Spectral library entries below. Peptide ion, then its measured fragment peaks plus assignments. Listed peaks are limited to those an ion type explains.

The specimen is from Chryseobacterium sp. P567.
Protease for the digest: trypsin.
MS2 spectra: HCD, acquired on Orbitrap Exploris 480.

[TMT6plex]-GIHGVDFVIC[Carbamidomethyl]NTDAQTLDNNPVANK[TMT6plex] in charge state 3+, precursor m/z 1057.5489
133.0429 5 immonium C(cam)
212.1028 4 NP internal
216.0977 4 NT internal
230.1701 24 cleaved tag
274.1219 5 IC[Carbamidomethyl] internal
275.0807 8 C[Carbamidomethyl]N internal
297.6815 4 b4^2+
347.2157 4 b5^2+
372.2805 4 a2
376.1284 4 C[Carbamidomethyl]NT internal
376.2755 25 y1
379.2420 7 y5^2+
400.2755 11 b2
404.7292 39 b6^2+
478.2633 48 b7^2+
490.3182 36 y2
491.1551 10 C[Carbamidomethyl]NTD internal
509.3392 4 a3
527.7975 38 b8^2+
537.3343 19 b3
561.3553 57 y3
584.3399 12 b9^2+
594.3556 9 b4
660.4238 12 y4
664.3550 7 b10^2+
665.4270 5 a5
693.4242 14 b5
721.3773 5 b11^2+
740.4530 5 y5-17
757.4762 100 y5
771.8994 5 b12^2+
808.4506 34 b6
820.4069 4 b13-18^2+
820.9034 7 b13-17^2+
829.4127 19 b13^2+
864.9327 10 b14^2+
871.5187 17 y6
927.5238 5 a7
928.9594 5 b15^2+
955.5192 27 b7
970.4794 6 b16-18^2+
985.5621 16 y7
1026.5936 10 a8
1054.5874 51 b8
1083.5637 5 y8-17
1100.5891 24 y8
1139.6780 4 a9
1167.6718 40 b9
1213.6726 13 y9
1297.6997 4 y10-17
1314.7206 12 y10
1327.7030 5 b10
1441.7463 5 b11
1442.7604 6 b11 iso1
1657.8179 5 b13
Confidence: 0.99

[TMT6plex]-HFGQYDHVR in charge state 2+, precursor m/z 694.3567
110.0711 31 immonium H
112.0870 3 immonium R-17
158.0925 4 y1-17
175.1189 43 y1
209.1395 5 HV-28 internal
230.1703 73 cleaved tag
237.1347 7 HV internal
257.1601 3 y2-17
274.1872 6 y2
339.2340 18 a1
352.1611 3 DHV internal
367.2294 39 b1
394.2191 10 y3-17
411.2465 100 y3
486.3021 5 a2
489.2375 11 b6^2+
514.2982 12 b2
548.7603 4 b7-18^2+
557.7670 20 b7^2+
571.3169 4 b3
671.3777 5 a4
685.3540 18 precursor-18^2+
685.8462 18 precursor-17^2+
699.3784 12 b4
834.4421 3 a5
857.3848 4 y7-17
862.4393 12 b5
874.4148 20 y7
977.4673 65 b6
1004.4553 5 y8-17
1021.4846 45 y8
1086.5310 4 a7
1114.5253 12 b7
Confidence: 0.99

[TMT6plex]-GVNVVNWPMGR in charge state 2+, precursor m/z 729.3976
112.0868 7 immonium R-17
158.0924 8 y1-17
159.0915 41 immonium W
175.1188 33 y1
201.1054 12 PM-28 internal
214.1185 6 VN internal
215.1139 5 y2-17
229.1003 12 PM internal
230.1701 51 cleaved tag
232.1403 8 y2
259.1971 6 a1
286.1219 4 PMG internal
287.1916 27 b1
346.1544 5 y3-17
358.2651 23 a2
386.2599 22 b2
443.2068 40 y4-17
460.2332 37 y4
472.3087 5 a3
500.3029 44 b3
571.3760 24 a4
599.3712 54 b4
629.2866 9 y5-17
646.3132 20 y5
670.4437 8 a5
698.4396 43 b5
720.3900 10 precursor-18^2+
720.8840 31 precursor-17^2+
743.3283 8 y6-17
760.3558 20 y6
784.4861 7 a6
812.4813 100 b6
859.4218 27 y7
958.4920 14 y8
970.5656 21 a7
998.5610 35 b7
1055.5078 7 y9-17
1072.5341 37 y9
1171.5984 12 y10
Confidence: 0.99

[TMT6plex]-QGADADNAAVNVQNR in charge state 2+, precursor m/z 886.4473
112.0865 6 immonium R-17
158.0922 9 y1-17
175.1188 35 y1
214.1179 6 VN internal
230.1700 64 cleaved tag
272.1351 17 y2-17
289.1612 5 y2
330.2336 39 a1
358.2285 66 b1
400.1942 11 y3-17
415.2511 19 b2
417.2205 13 y3
458.2917 15 a3
486.2863 28 b3
516.2880 10 y4
601.3140 92 b4
613.3034 7 y5-17
630.3286 18 y5
672.3505 14 b5
729.3976 15 y6
787.3780 78 b6
800.4372 13 y7
871.4734 17 y8
877.4411 20 precursor-18^2+
877.9317 79 precursor-17^2+
901.4208 26 b7
944.4642 7 a8
968.4897 13 y9-17
972.4583 30 b8
985.5172 100 y9
1026.4668 9 b9-17
1043.4933 48 b9
1100.5402 12 y10
1114.5688 5 a10
1142.5651 29 b10
1171.5780 89 y11
1256.6023 19 b11
1286.6113 20 y12
1357.6467 13 y13
1414.6686 61 y14
Confidence: 0.99